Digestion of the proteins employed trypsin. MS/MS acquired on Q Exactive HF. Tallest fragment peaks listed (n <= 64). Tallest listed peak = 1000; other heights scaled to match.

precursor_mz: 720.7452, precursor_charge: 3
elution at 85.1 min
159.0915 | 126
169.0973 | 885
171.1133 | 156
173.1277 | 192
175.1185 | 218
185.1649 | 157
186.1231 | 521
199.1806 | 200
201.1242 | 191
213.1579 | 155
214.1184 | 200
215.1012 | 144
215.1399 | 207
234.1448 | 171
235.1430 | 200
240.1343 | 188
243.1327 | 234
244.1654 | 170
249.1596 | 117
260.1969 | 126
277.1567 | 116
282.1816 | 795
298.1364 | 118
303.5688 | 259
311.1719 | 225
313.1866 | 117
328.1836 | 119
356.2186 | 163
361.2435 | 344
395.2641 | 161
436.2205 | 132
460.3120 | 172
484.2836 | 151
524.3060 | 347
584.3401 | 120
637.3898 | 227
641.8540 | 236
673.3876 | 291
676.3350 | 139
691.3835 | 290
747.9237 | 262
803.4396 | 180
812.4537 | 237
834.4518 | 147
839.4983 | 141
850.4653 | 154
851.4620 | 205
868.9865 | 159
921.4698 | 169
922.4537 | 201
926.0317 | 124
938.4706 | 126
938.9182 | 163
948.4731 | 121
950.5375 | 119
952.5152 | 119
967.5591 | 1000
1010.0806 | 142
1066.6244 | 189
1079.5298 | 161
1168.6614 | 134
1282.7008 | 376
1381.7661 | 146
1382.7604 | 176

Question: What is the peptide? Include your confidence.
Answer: AAPALLEIVDTVGAEHLVTLK
Probability: 98%

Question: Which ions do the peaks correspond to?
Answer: 240.1343: b3 | 260.1969: y2 | 282.1816: int PAL | 311.1719: b4 | 356.2186: int LLE | 361.2435: y3 | 395.2641: int PALL | 460.3120: y4 | 484.2836: y9++ | 524.3060: int PALLE | 584.3401: y11++ | 637.3898: int PALLEI | 641.8540: y12++ | 673.3876: y19+++ | 691.3835: y13++ | 747.9237: y14++ | 803.4396: y15-H2O++ | 812.4537: y15++ | 839.4983: y7 | 868.9865: y16++ | 950.5375: y9-NH3 | 967.5591: y9 | 1066.6244: y10 | 1282.7008: y12 | 1381.7661: y13 | 1382.7604: y13 isotope